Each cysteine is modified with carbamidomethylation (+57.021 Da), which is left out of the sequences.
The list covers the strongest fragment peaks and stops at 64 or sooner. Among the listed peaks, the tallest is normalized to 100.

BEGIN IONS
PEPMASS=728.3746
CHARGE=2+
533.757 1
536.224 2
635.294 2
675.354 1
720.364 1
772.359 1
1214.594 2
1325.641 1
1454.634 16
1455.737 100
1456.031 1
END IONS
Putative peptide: IQVEK(hib)HVSNCR 0.35
Precursor neutral mass: 1454.735 Da
Peak assignments: y4 at 536.224 | y5 at 635.294 | y6 at 772.359 | y9 at 1214.594 | y10-NH3 at 1325.641 | p at 1455.737

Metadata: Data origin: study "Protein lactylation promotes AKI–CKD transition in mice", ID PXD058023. The sample comes from Mus musculus. The sample: material: kidney. Digestion enzyme: trypsin. The mass spectrometer used for acquisition was timsTOF Pro. Note that fragments of known charge are reported as if singly charged.